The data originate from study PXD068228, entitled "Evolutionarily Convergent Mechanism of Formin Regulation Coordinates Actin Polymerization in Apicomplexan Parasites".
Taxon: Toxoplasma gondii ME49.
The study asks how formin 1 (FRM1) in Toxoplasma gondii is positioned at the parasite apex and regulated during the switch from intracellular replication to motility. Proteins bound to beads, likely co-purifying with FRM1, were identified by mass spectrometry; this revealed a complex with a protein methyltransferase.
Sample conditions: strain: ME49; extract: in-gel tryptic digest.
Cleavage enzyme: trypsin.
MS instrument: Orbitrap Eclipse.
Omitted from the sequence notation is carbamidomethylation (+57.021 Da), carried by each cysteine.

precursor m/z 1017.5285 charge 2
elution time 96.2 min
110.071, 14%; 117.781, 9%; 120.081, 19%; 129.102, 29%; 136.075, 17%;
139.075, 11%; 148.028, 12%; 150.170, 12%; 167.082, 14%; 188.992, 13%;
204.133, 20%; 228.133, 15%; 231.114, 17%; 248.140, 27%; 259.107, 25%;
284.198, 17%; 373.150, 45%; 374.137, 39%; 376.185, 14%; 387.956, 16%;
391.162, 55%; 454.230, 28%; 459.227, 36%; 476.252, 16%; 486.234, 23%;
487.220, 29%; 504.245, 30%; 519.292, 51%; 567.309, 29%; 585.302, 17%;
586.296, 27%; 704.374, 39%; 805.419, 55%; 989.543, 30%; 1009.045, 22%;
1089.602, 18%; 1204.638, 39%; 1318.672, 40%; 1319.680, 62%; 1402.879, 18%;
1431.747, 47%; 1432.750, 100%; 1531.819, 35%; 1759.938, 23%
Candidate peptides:
1. QFDLVLDDVAITHLSYGK | almost certain, 99%
Molecular formula: C93H144N22O29
Calculated monoisotopic mass: 2033.0470 Da
Mass error: -2.2 ppm
Bonds covered: 10 of 17
From protein: Prohibitin (TGME49_243950, A0A125YRG3)
Species: Toxoplasma gondii
Observed mass: 2033.042 Da
Stretches of unproven order: Q1-D3, D7-V9, A10-I11, S15-Y16, G17-K18
Identified fragments:
1319.680 → y12 iso1
391.162 → b3
805.419 → y7
1431.747 → y13
373.150 → b3-18
1318.672 → y12
374.137 → b3-17
704.374 → y6
989.543 → y9
504.245 → b4
567.309 → y5
129.102 → y1-18
487.220 → b4-17
454.230 → y4
248.140 → a2
586.296 → b5-17
259.107 → b2-17
486.234 → b4-18
204.133 → y2
120.081 → F immonium
136.075 → Y immonium
585.302 → b5-18
284.198 → VAI internal
476.252 → a4
376.185 → FDL internal
110.071 → H immonium